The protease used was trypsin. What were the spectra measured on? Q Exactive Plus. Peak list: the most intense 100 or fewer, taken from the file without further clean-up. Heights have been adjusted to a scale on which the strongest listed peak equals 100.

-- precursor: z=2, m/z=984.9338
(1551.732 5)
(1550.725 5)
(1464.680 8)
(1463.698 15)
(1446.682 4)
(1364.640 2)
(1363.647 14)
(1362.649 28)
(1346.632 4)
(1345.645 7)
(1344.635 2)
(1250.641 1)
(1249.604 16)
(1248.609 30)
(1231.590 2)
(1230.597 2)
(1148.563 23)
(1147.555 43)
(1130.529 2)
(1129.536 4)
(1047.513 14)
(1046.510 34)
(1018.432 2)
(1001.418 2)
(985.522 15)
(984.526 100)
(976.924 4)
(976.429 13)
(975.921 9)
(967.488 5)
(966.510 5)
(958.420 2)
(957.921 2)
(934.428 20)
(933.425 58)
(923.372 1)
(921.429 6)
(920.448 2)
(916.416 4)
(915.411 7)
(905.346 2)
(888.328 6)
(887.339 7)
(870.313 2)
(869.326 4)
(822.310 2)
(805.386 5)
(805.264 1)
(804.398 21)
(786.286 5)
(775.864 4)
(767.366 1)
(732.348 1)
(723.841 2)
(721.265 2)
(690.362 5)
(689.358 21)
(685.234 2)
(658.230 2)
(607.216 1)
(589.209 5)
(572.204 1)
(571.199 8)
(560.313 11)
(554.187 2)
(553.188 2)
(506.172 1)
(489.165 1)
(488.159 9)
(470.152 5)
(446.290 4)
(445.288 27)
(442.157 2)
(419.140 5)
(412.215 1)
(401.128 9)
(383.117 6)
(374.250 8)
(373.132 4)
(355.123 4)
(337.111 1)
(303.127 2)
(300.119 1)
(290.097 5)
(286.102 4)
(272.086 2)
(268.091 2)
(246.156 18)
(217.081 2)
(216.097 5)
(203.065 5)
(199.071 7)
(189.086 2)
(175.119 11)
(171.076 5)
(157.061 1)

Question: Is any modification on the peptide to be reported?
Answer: Negative.

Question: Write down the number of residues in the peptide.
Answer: 18 residues in total.

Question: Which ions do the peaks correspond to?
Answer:
mz,ion
175.119,y1
246.156,y2
374.250,y3
445.288,y4
560.313,y5
689.358,y6
933.425,y8
1046.510,y9
1147.555,y10
1248.609,y11
1362.649,y12
1463.698,y13
732.348,y13++
1550.725,y14
775.864,y14++
217.081,b2
419.140,b4
506.172,b5
607.216,b6
721.265,b7
822.310,b8
915.411,y8-H2O
1230.597,y11-H2O
1344.635,y12-H2O
723.841,y13-NH3++
199.071,b2-H2O
286.102,b3-H2O
401.128,b4-H2O
488.159,b5-H2O
589.209,b6-H2O
905.346,b9-H2O
1018.432,b10-H2O
189.086,a2
975.921,precursor-H2O++
976.429,precursor-NH3++
203.065,int SD
216.097,int TN
272.086,int SSD-H2O
290.097,int SSD
303.127,int STN
446.290,y4 iso1
489.165,b5-H2O iso1
690.362,y6 iso1
916.416,y8-H2O iso1
934.428,y8 iso1
976.924,precursor-NH3++ iso1
1047.513,y9 iso1
1148.563,y10 iso1
1231.590,y11-H2O iso1
1249.604,y11 iso1
1363.647,y12 iso1
1364.640,y12 iso2
1551.732,y14 iso1

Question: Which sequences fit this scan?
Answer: ESSDSTNTTIEDEDAKAR (high, 99%)